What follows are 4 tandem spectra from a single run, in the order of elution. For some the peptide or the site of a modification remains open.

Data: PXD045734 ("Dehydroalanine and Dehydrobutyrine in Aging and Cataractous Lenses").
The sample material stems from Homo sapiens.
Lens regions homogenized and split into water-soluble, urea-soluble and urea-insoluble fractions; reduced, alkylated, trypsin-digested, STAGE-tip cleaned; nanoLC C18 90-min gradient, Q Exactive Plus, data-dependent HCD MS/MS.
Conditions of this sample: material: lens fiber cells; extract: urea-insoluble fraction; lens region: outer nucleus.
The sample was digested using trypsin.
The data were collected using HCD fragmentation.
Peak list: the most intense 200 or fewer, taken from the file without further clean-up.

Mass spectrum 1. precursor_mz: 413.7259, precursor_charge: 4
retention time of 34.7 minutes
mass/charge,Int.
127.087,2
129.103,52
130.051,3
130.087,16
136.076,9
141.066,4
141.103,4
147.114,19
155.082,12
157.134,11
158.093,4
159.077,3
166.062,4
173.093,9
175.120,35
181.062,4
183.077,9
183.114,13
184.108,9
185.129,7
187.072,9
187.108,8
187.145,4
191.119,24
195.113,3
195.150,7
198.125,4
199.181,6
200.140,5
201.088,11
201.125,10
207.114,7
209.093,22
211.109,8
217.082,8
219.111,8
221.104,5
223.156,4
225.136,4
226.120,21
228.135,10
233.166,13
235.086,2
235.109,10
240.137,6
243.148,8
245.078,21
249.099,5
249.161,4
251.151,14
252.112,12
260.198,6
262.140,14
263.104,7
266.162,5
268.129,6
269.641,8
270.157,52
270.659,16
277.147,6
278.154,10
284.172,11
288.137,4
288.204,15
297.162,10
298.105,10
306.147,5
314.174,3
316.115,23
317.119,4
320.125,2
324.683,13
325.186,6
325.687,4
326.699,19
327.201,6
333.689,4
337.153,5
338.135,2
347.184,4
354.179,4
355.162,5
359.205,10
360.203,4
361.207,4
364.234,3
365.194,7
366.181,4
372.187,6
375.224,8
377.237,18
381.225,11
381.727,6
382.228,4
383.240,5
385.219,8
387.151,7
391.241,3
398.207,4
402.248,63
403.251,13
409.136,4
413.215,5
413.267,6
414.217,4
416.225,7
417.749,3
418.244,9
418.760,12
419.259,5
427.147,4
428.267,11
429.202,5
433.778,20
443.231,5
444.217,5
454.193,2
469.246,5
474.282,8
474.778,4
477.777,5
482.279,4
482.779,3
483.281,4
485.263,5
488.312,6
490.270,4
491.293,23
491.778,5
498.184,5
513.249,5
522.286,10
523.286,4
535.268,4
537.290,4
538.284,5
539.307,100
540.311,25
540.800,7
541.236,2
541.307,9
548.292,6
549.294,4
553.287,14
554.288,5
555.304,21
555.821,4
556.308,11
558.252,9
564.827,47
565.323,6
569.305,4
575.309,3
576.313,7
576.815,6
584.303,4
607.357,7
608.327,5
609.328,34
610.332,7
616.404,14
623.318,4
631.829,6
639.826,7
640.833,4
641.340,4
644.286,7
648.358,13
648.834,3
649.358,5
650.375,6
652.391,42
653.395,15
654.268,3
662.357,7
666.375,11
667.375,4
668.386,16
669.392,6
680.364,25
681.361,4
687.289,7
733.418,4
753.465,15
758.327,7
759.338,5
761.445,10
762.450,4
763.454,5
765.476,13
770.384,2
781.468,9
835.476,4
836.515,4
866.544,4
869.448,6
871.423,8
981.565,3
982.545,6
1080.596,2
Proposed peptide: no confident match

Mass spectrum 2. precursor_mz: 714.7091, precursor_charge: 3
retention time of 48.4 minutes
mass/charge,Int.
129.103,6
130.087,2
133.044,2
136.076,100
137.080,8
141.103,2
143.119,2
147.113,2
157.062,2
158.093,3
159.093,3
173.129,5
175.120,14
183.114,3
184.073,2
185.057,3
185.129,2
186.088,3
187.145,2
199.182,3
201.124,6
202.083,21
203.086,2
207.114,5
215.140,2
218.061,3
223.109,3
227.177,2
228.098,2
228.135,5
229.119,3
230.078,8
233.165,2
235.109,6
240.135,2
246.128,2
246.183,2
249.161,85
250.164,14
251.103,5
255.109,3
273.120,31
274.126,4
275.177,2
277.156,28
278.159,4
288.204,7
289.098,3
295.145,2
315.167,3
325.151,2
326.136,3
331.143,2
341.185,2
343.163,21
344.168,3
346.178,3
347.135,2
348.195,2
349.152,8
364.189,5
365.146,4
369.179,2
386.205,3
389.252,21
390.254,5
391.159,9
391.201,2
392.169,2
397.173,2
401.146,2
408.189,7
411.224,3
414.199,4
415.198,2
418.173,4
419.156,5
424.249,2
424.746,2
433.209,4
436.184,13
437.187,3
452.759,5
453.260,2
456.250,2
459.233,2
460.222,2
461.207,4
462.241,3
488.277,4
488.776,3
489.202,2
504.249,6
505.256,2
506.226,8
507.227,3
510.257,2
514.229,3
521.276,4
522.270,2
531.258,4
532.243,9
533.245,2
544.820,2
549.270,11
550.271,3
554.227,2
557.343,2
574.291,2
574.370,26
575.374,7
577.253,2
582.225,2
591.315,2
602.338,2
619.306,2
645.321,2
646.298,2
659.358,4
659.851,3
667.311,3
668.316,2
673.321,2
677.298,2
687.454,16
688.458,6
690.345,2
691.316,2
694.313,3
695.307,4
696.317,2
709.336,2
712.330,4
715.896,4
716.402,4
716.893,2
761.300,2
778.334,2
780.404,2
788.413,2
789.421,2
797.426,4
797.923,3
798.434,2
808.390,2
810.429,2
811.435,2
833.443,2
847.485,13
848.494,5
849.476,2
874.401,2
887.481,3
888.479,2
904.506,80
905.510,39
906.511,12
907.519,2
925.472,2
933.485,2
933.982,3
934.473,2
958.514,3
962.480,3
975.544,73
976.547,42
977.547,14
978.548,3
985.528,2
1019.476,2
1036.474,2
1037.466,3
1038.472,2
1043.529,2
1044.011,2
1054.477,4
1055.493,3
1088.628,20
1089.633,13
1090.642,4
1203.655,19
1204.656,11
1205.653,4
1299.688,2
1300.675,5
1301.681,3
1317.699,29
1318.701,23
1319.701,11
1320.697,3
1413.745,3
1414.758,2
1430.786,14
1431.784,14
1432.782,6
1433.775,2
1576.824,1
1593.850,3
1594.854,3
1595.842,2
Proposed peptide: LYSNAYLNDLAGC[Carbamidomethyl]IK[Carbamidomethyl]TLR
Certainty: 90%
PTMs: carbamidomethylation on C13 and carbamidomethylation on K15 | Elemental formula: C94H152N26O29S | Order taken from the database: L1-Y2, N4-A5
Assigned peaks: 175.120 -> y1, 288.204 -> y2, 389.252 -> y3, 574.370 -> y4, 687.454 -> y5, 847.485 -> y6, 424.249 -> y6^2, 904.506 -> y7, 452.759 -> y7^2, 975.544 -> y8, 488.277 -> y8^2, 1088.628 -> y9, 544.820 -> y9^2, 1203.655 -> y10, 602.338 -> y10^2, 1317.699 -> y11, 659.358 -> y11^2, 1430.786 -> y12, 1593.850 -> y13, 797.426 -> y13^2, 933.485 -> y16^2, 277.156 -> b2, 364.189 -> b3, 549.270 -> b5, 712.330 -> b6, 158.093 -> y1-NH3, 557.343 -> y4-NH3, 887.481 -> y7-NH3, 958.514 -> y8-NH3, 1299.688 -> y11-H2O, 1300.675 -> y11-NH3, 1413.745 -> y12-NH3, 1576.824 -> y13-NH3, 346.178 -> b3-H2O, 460.222 -> b4-H2O, 461.207 -> b4-NH3, 531.258 -> b5-H2O, 532.243 -> b5-NH3, 695.307 -> b6-NH3, 808.390 -> b7-NH3, 1036.474 -> b9-H2O, 1037.466 -> b9-NH3, 249.161 -> a2, 521.276 -> a5, 184.073 -> int. SN-H2O, 185.129 -> int. LA, 186.088 -> int. NA, 187.145 -> int. TL-CO, 201.124 -> int. DL-CO, 202.083 -> int. SN, 207.114 -> int. AY-CO, 215.140 -> int. TL, 218.061 -> int. GC[Carbamidomethyl], 223.109 -> int. YS-CO, 228.135 -> int. LN, 229.119 -> int. DL, 230.078 -> int. ND, 235.109 -> int. AY, 251.103 -> int. YS, 255.109 -> int. SNA-H2O, 273.120 -> int. SNA, 289.098 -> int. AGC[Carbamidomethyl], 331.143 -> int. GC[Carbamidomethyl]I, 343.163 -> int. LND, 347.135 -> int. YSN-H2O, 348.195 -> int. AYL, 349.152 -> int. NAY, 365.146 -> int. YSN, 391.201 -> int. YLN, 414.199 -> int. NDLA, 436.184 -> int. YSNA, 456.250 -> int. LNDL, 506.226 -> int. YLND, 133.044 -> imm(C(cam)), 136.076 -> imm(Y), 137.080 -> imm(Y)+i, 203.086 -> int. SN+i, 250.164 -> a2+i, 274.126 -> int. SNA+i, 278.159 -> b2+i, 344.168 -> int. LND+i, 390.254 -> y3+i, 437.187 -> int. YSNA+i, 453.260 -> y7^2+i, 488.776 -> y8^2+i, 507.227 -> int. YLND+i, 533.245 -> b5-NH3+i, 550.271 -> b5+i, 575.374 -> y4+i, 688.458 -> y5+i, 797.923 -> y13^2+i, 848.494 -> y6+i, 888.479 -> y7-NH3+i, 905.510 -> y7+i, 906.511 -> y7+2i, 907.519 -> y7+3i, 933.982 -> y16^2+i, 976.547 -> y8+i, 977.547 -> y8+2i, 978.548 -> y8+3i, 1038.472 -> b9-NH3+i, 1089.633 -> y9+i, 1090.642 -> y9+2i, 1204.656 -> y10+i, 1205.653 -> y10+2i, 1301.681 -> y11-NH3+i, 1318.701 -> y11+i, 1319.701 -> y11+2i, 1320.697 -> y11+3i, 1414.758 -> y12-NH3+i, 1431.784 -> y12+i, 1432.782 -> y12+2i, 1433.775 -> y12+3i, 1594.854 -> y13+i

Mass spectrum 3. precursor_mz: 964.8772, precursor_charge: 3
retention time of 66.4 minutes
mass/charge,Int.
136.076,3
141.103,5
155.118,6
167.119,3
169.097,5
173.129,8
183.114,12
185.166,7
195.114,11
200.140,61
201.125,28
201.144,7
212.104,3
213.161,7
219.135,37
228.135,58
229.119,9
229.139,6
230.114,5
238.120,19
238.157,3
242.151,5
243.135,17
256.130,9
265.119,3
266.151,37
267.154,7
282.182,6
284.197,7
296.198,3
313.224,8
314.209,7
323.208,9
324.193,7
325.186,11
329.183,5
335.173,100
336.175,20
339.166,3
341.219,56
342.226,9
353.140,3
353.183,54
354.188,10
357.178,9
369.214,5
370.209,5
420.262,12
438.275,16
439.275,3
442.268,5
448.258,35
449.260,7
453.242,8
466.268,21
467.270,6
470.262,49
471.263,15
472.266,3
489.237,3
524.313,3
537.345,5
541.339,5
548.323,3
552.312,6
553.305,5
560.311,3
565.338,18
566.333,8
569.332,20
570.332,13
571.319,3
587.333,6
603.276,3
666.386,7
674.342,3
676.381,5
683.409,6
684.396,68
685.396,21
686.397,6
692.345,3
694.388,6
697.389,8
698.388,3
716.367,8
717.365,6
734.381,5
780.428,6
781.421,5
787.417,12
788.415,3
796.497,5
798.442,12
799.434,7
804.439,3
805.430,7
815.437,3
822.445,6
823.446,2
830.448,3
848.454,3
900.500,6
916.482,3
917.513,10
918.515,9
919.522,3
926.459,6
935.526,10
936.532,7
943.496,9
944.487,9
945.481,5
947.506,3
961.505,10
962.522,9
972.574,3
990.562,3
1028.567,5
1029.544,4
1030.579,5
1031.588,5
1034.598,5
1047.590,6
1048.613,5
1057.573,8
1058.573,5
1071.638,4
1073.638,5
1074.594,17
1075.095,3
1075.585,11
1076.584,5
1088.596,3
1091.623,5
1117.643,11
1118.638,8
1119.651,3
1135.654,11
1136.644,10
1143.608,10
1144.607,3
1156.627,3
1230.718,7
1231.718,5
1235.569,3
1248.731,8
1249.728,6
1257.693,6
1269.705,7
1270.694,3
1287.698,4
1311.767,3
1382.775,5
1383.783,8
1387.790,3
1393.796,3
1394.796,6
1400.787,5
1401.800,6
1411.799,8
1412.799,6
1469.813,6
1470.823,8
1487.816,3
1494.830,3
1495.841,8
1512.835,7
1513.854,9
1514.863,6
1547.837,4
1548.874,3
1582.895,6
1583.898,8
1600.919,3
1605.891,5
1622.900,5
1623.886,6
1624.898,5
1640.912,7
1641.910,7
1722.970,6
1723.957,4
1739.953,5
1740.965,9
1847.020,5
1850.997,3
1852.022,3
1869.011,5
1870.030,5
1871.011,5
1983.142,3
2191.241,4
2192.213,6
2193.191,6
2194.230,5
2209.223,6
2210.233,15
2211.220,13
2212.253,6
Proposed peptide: NLLEVQTYISILQQIIHTTPPASIVT
Certainty: 90%
PTMs: none | Elemental formula: C132H218N32O40 | Order taken from the database: N1-L2, S10-L12, Q13-T19, P20-I24, V25-T26
Assigned peaks: 219.135 -> y2, 684.396 -> y7, 228.135 -> b2, 341.219 -> b3, 470.262 -> b4, 569.332 -> b5, 697.389 -> b6, 798.442 -> b7, 961.505 -> b8, 1074.594 -> b9, 1387.790 -> b12, 2209.223 -> b19, 201.125 -> y2-H2O, 314.209 -> y3-H2O, 666.386 -> y7-H2O, 1487.816 -> y14-H2O, 1600.919 -> y15-H2O, 323.208 -> b3-H2O, 324.193 -> b3-NH3, 780.428 -> b7-H2O, 943.496 -> b8-H2O, 1143.608 -> b10-H2O, 1739.953 -> b15-NH3, 2192.213 -> b19-NH3, 200.140 -> a2, 313.224 -> a3, 442.268 -> a4, 541.339 -> a5, 141.103 -> int. PA-CO, 167.119 -> int. PP-CO, 169.097 -> int. PA, 185.166 -> int. IV-CO, 195.114 -> int. PP, 212.104 -> int. QT-H2O, 213.161 -> int. IV, 229.119 -> int. EV, 230.114 -> int. QT, 238.120 -> int. PAS-H2O, 242.151 -> int. LQ, 243.135 -> int. LE, 256.130 -> int. PAS, 265.119 -> int. TY, 266.151 -> int. PPA, 329.183 -> int. VQT, 339.166 -> int. EVQ-H2O, 353.183 -> int. PPAS, 357.178 -> int. EVQ, 369.214 -> int. PASI, 370.209 -> int. LQQ, 466.268 -> int. PPASI, 565.338 -> int. PPASIV, 136.076 -> imm(Y), 201.144 -> a2+i, 229.139 -> b2+i, 267.154 -> int. PPA+i, 342.226 -> b3+i, 354.188 -> int. PPAS+i, 467.270 -> int. PPASI+i, 471.263 -> b4+i, 472.266 -> b4+2i, 570.332 -> b5+i, 685.396 -> y7+i, 686.397 -> y7+2i, 698.388 -> b6+i, 1144.607 -> b10-H2O+i, 1740.965 -> b15-NH3+i, 2210.233 -> b19+i, 2211.220 -> b19+2i

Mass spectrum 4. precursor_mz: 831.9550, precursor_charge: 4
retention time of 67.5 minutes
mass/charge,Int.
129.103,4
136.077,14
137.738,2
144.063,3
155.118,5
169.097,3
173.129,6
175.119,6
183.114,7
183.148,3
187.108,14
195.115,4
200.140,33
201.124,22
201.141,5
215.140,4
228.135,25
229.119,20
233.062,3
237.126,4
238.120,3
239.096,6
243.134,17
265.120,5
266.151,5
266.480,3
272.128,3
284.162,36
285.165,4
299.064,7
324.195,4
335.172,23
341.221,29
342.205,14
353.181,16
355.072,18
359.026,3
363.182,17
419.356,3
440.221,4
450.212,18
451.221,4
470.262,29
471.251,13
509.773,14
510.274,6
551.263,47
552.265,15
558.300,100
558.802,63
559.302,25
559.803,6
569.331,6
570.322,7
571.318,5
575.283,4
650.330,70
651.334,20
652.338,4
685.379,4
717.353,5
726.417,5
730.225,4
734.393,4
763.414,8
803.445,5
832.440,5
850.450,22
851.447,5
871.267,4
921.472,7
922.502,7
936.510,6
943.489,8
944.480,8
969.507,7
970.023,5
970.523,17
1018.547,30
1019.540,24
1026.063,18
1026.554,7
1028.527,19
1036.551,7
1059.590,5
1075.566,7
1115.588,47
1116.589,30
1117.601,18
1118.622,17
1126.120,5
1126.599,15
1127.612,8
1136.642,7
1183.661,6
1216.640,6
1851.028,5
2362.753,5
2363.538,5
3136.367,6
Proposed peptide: NLLEVQTYISILQ[Deamidated]QIIHTTPPASIVTSGMR
Certainty: 50%
Also possible: NLLEVQTYISILQQ[Deamidated]IIHTTPPASIVTSGMR - 45%
Assigned peaks, taking the likeliest candidate: 175.119 -> y1, 363.182 -> y3, 450.212 -> y4, 551.263 -> y5, 650.330 -> y6, 763.414 -> y7, 850.450 -> y8, 921.472 -> y9, 1018.547 -> y10, 509.773 -> y10^2, 1115.588 -> y11, 558.300 -> y11^2, 1216.640 -> y12, 969.507 -> y18^2, 1026.063 -> y19^2, 1126.120 -> y21^2, 803.445 -> y29^4, 228.135 -> b2, 341.221 -> b3, 470.262 -> b4, 569.331 -> b5, 324.195 -> b3-NH3, 943.489 -> b8-H2O, 944.480 -> b8-NH3, 200.140 -> a2, 169.097 -> int. PA, 173.129 -> int. IS-CO, 183.114 -> int. IS-H2O, 195.115 -> int. PP, 201.124 -> int. IS, 215.140 -> int. LE-CO, 229.119 -> int. EV, 237.126 -> int. TY-CO, 243.134 -> int. LE, 265.120 -> int. TY, 266.151 -> int. PPA, 342.205 -> int. LEV, 353.181 -> int. PPAS, 136.077 -> imm(Y), 510.274 -> y10^2+i, 552.265 -> y5+i, 558.802 -> y11^2+i, 559.302 -> y11^2+2i, 559.803 -> y11^2+3i, 651.334 -> y6+i, 652.338 -> y6+2i, 851.447 -> y8+i, 1116.589 -> y11+i, 1117.601 -> y11+2i